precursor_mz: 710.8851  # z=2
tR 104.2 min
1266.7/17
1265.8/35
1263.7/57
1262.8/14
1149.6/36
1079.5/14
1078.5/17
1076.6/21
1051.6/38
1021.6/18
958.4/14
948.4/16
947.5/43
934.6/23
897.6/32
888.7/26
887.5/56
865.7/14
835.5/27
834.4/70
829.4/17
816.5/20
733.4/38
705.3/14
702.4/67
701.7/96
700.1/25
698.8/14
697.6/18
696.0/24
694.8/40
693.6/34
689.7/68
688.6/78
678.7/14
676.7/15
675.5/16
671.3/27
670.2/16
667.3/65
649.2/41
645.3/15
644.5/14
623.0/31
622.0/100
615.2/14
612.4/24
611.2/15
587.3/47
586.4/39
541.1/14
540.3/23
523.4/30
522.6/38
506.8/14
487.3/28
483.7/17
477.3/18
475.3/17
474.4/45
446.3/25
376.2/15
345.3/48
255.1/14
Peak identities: 701.7 (prec-H2O++), 834.4 (y(8)), 345.3 (b(1)), 587.3 (b(3)), 474.4 (y(9)++), 947.5 (y(9)), 586.4 (y(6)), 733.4 (y(7)), 1149.6 (b(9)), 487.3 (y(5)), 446.3 (a(2)), 934.6 (b(6)), 1076.6 (y(10)), 1021.6 (b(7)), 1078.5 (b(8)), 948.4 (y(9) 13C), 255.1 (y(2)-NH3), 1079.5 (b(8) 13C)
Peptide: (tmt)-DEITFVSGAPR
Confidence: almost certain
Lower-ranked matches: none found
Monoisotopic mass: 1419.7561 Da
Mass error: -0.3 ppm
Matched intensity: 32%
Bond coverage: 9 of 10
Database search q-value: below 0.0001
Taxon: Homo sapiens
Precursor neutral mass: 1419.756 Da

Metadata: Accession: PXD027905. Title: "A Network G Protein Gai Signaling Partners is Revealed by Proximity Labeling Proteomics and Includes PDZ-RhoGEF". The sample analysed here came from Homo sapiens. Digestion enzyme: trypsin. Mass spectrometer: Orbitrap Fusion. Fragmentation method: CID. Fragment masses are of low resolution, good to about 0.5 m/z.